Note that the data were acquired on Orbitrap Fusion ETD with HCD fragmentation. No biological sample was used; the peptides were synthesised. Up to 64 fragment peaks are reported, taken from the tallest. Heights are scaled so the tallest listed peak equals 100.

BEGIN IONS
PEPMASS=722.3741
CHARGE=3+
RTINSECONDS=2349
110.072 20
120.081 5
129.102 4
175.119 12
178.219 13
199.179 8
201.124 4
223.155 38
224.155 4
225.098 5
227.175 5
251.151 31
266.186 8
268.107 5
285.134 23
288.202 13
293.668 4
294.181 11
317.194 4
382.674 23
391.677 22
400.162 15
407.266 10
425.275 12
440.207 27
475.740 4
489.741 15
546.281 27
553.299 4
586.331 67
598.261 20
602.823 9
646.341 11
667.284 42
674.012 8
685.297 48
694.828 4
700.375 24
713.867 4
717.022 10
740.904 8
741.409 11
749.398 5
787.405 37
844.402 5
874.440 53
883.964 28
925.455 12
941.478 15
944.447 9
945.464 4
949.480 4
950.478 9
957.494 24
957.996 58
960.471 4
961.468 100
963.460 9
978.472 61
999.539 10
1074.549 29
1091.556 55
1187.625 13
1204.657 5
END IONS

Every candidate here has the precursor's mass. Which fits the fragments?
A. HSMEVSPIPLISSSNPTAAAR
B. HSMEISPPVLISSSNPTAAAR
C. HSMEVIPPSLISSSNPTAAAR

Candidate B: HSMEISPPVLISSSNPTAAAR. Matched b and y ions per candidate: 19 for A, 24 for B and 19 for C.

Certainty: almost certain, 99%
Identified fragments: 110.072 H immonium, 175.119 y1, 199.179 int(LI-CO), 201.124 int(IS), 225.098 b2, 227.175 int(LI), 293.668 y6^2, 294.181 int(PPV), 317.194 y3, 382.674 b7-H2O^2, 391.677 b7^2, 407.266 int(PPVL), 440.207 b8^2, 489.741 b9^2, 546.281 b10^2, 586.331 y6, 598.261 b5, 602.823 b11^2, 646.341 b12^2, 667.284 b6-H2O, 685.297 b6, 700.375 y7, 740.904 y15^2, 741.409 y15^2 iso1, 787.405 y8, 874.440 y9, 944.447 y10-NH3, 945.464 y10-NH3 iso1, 950.478 a9, 960.471 b19^2, 961.468 y10, 978.472 b9, 1074.549 y11, 1091.556 b10, 1187.625 y12, 1204.657 b11